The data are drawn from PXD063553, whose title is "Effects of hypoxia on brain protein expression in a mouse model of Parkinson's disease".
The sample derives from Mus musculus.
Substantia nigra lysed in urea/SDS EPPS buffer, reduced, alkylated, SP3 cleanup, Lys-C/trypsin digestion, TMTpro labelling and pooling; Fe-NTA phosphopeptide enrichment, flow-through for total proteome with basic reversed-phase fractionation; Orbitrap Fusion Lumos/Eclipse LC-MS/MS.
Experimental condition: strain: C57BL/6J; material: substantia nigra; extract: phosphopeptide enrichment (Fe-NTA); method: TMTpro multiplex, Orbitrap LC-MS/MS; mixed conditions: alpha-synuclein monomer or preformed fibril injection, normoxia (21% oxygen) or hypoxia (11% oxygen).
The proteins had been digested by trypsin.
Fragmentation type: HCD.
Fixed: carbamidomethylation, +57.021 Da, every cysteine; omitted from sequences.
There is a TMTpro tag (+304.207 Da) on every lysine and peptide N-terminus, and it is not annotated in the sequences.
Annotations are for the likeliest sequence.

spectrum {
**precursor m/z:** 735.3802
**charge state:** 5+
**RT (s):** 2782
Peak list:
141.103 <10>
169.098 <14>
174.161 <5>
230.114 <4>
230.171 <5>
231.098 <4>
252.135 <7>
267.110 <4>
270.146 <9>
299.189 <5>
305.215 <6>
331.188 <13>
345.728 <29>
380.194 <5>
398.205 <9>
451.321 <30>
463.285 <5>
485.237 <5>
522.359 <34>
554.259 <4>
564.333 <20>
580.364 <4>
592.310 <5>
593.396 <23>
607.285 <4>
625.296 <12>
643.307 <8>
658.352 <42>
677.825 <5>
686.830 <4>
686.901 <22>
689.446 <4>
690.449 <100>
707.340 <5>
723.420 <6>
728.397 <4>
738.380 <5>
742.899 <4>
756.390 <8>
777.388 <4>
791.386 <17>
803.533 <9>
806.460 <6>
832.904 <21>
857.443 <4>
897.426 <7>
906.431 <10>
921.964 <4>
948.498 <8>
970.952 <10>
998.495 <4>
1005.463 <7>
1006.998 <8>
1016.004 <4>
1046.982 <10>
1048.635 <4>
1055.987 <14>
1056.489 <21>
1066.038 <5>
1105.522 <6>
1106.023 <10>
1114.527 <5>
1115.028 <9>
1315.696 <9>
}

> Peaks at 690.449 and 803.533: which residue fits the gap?
That is a gap of 113.084, so it matches leucine or isoleucine (L/I) (residue mass 113.084).

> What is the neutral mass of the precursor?
3671.865 Da, from (m/z − 1.00728) × 5.

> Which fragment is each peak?
451.321,y1 +K
522.359,y2 +A
593.396,y3 +A
690.449,y4 +P
345.728,y4++
803.533,y5 +L
1048.635,y8 +SSA
723.420,y12++
463.285,b2 +SA
564.333,b3 +T
948.498,b7
707.340,b11++
791.386,b13++ +PA
906.431,b15++ +TE
970.952,b16++ +E
1114.527,b19++ +STV
1315.696,b11-H3PO4
658.352,b11-H3PO4++
832.904,b14-H2O++
857.443,b15-H3PO4++
897.426,b15-H2O++
921.964,b16-H3PO4++
1005.463,b17-H2O++
1016.004,b18-H3PO4++
1055.987,b18-H2O++
1056.489,b18-NH3++
1105.522,b19-H2O++
1106.023,b19-NH3++
141.103,int(PA-CO)
169.098,int(PA)
230.114,int(TQ)
231.098,int(TE)
252.135,int(ATP-H2O)
270.146,int(ATP)
398.205,int(PATQ)
485.237,int(PATQS)
305.215,whole tag
1115.028,b19++ isotope

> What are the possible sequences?
SATPATDGRAT(+79.97)PATEESTVPATQSSALPAAK
Confidence: 95%
Could also be: none close